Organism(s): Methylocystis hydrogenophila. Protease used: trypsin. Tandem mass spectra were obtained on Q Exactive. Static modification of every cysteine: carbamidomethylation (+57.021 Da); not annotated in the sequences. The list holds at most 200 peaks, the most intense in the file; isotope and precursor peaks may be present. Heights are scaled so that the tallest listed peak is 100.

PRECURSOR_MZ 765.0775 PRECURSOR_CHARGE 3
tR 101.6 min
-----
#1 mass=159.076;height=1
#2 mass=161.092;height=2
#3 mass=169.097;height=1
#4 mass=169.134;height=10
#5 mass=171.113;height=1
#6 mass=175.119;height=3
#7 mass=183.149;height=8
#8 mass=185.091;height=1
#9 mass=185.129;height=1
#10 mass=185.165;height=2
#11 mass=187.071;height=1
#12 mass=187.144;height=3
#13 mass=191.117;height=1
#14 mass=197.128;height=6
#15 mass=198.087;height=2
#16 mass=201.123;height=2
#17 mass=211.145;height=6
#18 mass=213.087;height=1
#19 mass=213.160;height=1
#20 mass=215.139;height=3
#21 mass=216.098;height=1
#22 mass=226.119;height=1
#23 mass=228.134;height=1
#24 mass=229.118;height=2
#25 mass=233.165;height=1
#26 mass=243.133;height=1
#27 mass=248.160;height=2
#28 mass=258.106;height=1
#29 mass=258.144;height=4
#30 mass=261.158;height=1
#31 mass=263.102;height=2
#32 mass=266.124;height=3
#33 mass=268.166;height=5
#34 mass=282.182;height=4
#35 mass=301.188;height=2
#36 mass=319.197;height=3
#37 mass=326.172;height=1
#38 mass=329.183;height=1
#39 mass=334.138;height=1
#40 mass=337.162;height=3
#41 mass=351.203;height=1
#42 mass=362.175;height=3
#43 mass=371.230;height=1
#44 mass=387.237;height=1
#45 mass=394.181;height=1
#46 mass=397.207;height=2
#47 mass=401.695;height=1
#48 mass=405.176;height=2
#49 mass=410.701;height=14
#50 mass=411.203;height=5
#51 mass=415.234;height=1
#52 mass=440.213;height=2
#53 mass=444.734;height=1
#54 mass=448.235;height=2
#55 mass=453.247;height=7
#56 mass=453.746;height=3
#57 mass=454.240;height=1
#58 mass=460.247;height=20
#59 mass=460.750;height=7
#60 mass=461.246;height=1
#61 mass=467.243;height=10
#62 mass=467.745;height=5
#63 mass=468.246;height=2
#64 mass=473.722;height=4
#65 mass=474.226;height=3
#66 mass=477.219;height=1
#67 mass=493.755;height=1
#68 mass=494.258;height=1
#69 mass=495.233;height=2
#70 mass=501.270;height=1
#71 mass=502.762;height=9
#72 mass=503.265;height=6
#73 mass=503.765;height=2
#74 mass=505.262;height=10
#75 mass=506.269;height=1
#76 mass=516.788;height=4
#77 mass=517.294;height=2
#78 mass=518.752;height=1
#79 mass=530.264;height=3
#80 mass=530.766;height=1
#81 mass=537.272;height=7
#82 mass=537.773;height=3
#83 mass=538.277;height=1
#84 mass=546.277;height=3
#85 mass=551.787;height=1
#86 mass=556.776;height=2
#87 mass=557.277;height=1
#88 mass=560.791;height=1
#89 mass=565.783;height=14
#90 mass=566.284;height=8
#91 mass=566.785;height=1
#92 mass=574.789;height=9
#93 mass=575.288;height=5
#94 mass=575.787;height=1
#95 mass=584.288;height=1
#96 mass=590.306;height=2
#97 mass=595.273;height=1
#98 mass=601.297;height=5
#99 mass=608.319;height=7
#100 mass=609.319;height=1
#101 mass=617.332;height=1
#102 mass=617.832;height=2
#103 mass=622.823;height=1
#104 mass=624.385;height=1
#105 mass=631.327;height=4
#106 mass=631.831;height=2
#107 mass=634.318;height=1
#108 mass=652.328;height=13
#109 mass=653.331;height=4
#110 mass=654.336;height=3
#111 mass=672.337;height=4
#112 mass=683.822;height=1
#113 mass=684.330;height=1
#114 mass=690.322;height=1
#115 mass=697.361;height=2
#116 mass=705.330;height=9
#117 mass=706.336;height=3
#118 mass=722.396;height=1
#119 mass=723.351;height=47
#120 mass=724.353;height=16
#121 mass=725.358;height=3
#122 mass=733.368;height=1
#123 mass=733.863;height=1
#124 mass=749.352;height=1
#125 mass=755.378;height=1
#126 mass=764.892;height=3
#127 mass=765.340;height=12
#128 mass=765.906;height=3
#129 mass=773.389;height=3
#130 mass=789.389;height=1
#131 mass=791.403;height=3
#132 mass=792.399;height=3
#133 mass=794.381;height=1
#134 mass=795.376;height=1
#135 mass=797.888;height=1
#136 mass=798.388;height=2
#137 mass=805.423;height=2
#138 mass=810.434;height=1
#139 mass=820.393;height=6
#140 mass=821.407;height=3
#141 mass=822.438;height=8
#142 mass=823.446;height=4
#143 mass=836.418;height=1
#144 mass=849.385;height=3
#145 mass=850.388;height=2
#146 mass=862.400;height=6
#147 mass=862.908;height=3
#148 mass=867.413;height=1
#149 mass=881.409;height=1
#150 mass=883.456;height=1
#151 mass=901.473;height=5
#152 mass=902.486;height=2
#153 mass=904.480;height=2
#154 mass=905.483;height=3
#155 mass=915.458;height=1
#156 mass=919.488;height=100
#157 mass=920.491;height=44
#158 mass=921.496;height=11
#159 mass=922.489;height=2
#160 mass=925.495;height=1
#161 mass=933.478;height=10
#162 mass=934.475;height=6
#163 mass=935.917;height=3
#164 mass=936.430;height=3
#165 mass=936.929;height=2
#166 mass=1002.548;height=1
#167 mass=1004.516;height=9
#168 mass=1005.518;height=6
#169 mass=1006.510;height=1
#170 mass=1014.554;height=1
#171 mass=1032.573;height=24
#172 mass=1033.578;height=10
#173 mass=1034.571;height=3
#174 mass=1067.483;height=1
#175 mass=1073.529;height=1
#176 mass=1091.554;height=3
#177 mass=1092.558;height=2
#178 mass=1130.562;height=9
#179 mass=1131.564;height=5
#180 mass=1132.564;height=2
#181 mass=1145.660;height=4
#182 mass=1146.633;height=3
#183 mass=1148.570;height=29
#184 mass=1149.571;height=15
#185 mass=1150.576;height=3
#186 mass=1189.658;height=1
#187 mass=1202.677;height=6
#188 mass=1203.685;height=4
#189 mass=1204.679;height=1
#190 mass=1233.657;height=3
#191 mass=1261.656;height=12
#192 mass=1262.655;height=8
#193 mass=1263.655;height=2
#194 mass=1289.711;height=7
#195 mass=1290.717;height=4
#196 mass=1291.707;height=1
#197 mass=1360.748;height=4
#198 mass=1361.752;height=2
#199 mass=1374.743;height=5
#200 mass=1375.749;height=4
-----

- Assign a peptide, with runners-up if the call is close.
  #1 AGHAGTLDPLASGILPVAFGEATK, probability 99%

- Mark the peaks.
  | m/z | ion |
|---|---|
| 919.488 | y(9) |
| 920.491 | y(9) isotope |
| 1148.570 | b(13) |
| 1032.573 | y(10) |
| 460.247 | y(9)++ |
| 1149.571 | b(13) isotope |
| 565.783 | b(13)-H2O++ |
| 410.701 | b(9)++ |
| 652.328 | y(6) |
| 1261.656 | b(14) |
| 921.496 | y(9) 2nd isotope |
| 467.243 | b(10)++ |
| 505.262 | y(5) |
| 933.478 | b(10) |
| 1033.578 | y(10) isotope |
| 169.134 | int(PV-CO) |
| 1004.516 | b(11) |
| 1130.562 | b(13)-H2O |
| 574.789 | b(13)++ |
| 502.762 | b(11)++ |
| 705.330 | b(8)-H2O |
| 822.438 | y(8) |
| 1262.655 | b(14) isotope |
| 566.284 | b(13)-H2O++ isotope |
| 183.149 | int(PL-CO) |
| 460.750 | y(9)++ isotope |
| 1289.711 | y(13) |
| 608.319 | b(7) |
| 537.272 | b(12)-H2O++ |
| 1202.677 | y(12) |
| 934.475 | b(10) isotope |
| 503.265 | b(11)++ isotope |
| 820.393 | b(9) |
| 197.128 | int(PV) |
| 211.145 | int(PL) |
| 1005.518 | b(11) isotope |
| 575.288 | b(13)++ isotope |
| 467.745 | b(10)++ isotope |
| 1131.564 | b(13)-H2O isotope |
| 411.203 | b(9)++ isotope |
| 601.297 | int(PVAFGE) |
| 1374.743 | b(15) |
| 268.166 | int(PVA) |
| 901.473 | y(9)-H2O |
| 1375.749 | b(15) isotope |
| 1290.717 | y(13) isotope |
| 653.331 | y(6) isotope |
| 1145.660 | y(11) |
| 1203.685 | y(12) isotope |
| 282.182 | int(PLA) |
| 631.327 | b(14)++ |
| 1360.748 | y(14) |
| 258.144 | int(SGI) |
| 823.446 | y(8) isotope |
| 516.788 | y(10)++ |
| 266.124 | b(3) |
| 362.175 | b(8)++ |
| 1091.554 | b(12) |
| 337.162 | b(4) |
| 215.139 | int(TL) |
| 706.336 | b(8)-H2O isotope |
| 1150.576 | b(13) 2nd isotope |
| 905.483 | a(10) |
| 546.277 | b(12)++ |
| 187.144 | int(TL-CO) |
| 319.197 | y(3) |
| 1233.657 | a(14) |
| 537.773 | b(12)-H2O++ isotope |
| 654.336 | y(6) 2nd isotope |
| 792.399 | a(9) |
| 1263.655 | b(14) 2nd isotope |
| 1092.558 | b(12) isotope |
| 495.233 | b(6) |
| 201.123 | int(LD-CO) |
| 1132.564 | b(13)-H2O 2nd isotope |
| 229.118 | int(LD) |
| 631.831 | b(14)++ isotope |
| 301.188 | y(3)-H2O |
| 198.087 | int(ASG-H2O) |
| 590.306 | b(7)-H2O |
| 248.160 | y(2) |
| 397.207 | int(DPLA) |
| 448.235 | y(4) |
| 1361.752 | y(14) isotope |
| 405.176 | int(AFGE) |
| 468.246 | b(10)++ 2nd isotope |
| 517.294 | y(10)++ isotope |
| 503.765 | b(11)++ 2nd isotope |
| 566.785 | b(13)-H2O++ 2nd isotope |
| 213.087 | int(DP) |
| 334.138 | int(FGE) |
| 326.172 | int(LDP) |
| 329.183 | int(LASG) |
| 609.319 | b(7) isotope |
| 493.755 | b(11)-H2O++ |
| 1014.554 | y(21)++ |
| 538.277 | b(12)-H2O++ 2nd isotope |
| 634.318 | y(6)-H2O |
| 415.234 | int(PVAF) |
| 159.076 | int(GT) |
| 258.106 | int(GEA) |
| 506.269 | y(5) isotope |
| 1073.529 | b(12)-H2O |
| 187.071 | int(GE) |
| 171.113 | int(GI) |
| 722.396 | y(22)+++ |
| 401.695 | b(9)-H2O++ |
| 494.258 | b(11)-H2O++ isotope |
| 1204.679 | y(12) 2nd isotope |
| 477.219 | b(6)-H2O |
| 185.129 | int(LA) |
| 216.098 | int(ASG) |
| 371.230 | int(SGIL) |
| 185.091 | int(DP-CO) |
| 575.787 | b(13)++ 2nd isotope |
| 394.181 | b(5) |